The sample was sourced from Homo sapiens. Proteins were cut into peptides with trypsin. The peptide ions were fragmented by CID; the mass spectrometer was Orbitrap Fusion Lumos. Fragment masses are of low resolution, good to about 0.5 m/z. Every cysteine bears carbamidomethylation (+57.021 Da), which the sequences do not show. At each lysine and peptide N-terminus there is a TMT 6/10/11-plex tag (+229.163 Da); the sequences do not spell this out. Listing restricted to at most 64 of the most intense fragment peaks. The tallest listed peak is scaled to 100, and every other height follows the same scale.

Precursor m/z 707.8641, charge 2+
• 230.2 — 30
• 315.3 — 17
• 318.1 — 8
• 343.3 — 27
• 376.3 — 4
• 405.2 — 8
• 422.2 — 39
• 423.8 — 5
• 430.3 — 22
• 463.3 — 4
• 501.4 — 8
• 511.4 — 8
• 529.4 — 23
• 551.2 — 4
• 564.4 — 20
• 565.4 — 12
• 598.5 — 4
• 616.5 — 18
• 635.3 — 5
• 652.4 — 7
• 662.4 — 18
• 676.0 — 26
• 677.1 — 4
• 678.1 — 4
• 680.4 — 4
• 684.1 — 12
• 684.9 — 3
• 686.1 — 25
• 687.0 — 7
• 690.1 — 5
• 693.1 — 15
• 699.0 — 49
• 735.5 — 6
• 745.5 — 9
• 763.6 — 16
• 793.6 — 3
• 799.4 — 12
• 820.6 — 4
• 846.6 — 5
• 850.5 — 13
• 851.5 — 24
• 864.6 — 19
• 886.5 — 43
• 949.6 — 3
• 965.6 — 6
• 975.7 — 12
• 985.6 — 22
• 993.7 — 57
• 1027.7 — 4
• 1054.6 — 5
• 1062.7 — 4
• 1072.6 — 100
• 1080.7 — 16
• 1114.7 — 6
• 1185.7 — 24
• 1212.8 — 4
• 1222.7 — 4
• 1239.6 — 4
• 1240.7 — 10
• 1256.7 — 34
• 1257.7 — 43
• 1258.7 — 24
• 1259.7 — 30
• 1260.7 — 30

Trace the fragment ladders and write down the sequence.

Precursor at m/z 707.8641 and 2+, hence neutral mass 1413.714 Da.

y series read C-terminus first; origin at water plus a proton (19.018):
y 422.2: +403.2 = an unresolved gap
y 551.2: +129.0 = E
y 652.4: +101.2 = T
y 799.4: +147.0 = F
y 886.5: +87.1 = S
y 985.6: +99.1 = V
y 1072.6: +87.0 = S
Taking the last y ion from MH+ leaves 342.1 = L/I with the terminal +229.16

b ladder as read from the N-terminus, with a proton (1.007) as the base:
b1 343.3: +342.3 = L/I with the terminal +229.16
b2 430.3: +87.0 = S
b3 529.4: +99.1 = V
b4 616.5: +87.1 = S
b5 763.6: +147.1 = F
b6 864.6: +101.0 = T
b7 993.7: +129.1 = E
b8 1080.7: +87.0 = S
b9 1240.7: +160.0 = C(+57.02)
Spacing between the final b ion and MH+ minus water: 156.0 = R

With a calculated mass of 1413.713 Da, ISVSFTESCR is the matched peptide. The masses do not tell L from I, so that choice is not read from the ladders.

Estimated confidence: firm, 99%
Labelled peaks: a1 (315.3), b1 (343.3), y3-17 (405.2), y3 (422.2), b2 (430.3), a3 (501.4), b3-18 (511.4), b3 (529.4), y4 (551.2), b4-18 (598.5), b4 (616.5), y5-17 (635.3), y5 (652.4), precursor-18^2 (699.0), a5 (735.5), b5-18 (745.5), b5 (763.6), y6 (799.4), b6-18 (846.6), b6 (864.6), y7 (886.5), a7 (965.6), b7-18 (975.7), y8 (985.6), b7 (993.7), y9-18 (1054.6), b8-18 (1062.7), y9 (1072.6), b8 (1080.7), a9 (1212.8), b9-18 (1222.7), b9 (1240.7)